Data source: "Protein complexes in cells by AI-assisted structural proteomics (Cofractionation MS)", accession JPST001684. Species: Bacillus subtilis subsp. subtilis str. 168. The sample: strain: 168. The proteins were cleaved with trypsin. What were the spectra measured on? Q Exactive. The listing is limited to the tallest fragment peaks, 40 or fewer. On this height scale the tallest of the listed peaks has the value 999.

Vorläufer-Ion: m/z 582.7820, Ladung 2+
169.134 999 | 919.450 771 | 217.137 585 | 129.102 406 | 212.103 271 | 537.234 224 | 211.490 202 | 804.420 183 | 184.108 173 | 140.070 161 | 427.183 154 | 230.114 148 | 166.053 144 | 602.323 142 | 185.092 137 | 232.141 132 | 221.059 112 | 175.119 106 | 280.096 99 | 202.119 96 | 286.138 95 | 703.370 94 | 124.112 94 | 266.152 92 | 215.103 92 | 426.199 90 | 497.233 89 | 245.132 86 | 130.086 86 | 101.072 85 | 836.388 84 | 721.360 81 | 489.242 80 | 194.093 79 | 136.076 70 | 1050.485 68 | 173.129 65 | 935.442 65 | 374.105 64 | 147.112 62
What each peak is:
  101.072 a1
  166.053 y1
  202.119 a2
  212.103 b2-18
  230.114 b2
  280.096 y2
  286.138 internal-VDA
  426.199 b4-18
  427.183 b4-17
  497.233 b5-18
  537.234 y4
  721.360 y6
  836.388 y7
  935.442 y8
Likeliest peptide: QTVDAIKENM(+15.99) - 0.99
Chemical formula: C47H81N13O19S
Calculated monoisotopic mass: 1163.5492 Da
Error: +0.2 ppm
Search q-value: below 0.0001
From protein: Putative aminopeptidase YtoP (ytoP, O34924)
Order not fixed by the main ion series: Q1-T2, A5-I6, K7-E8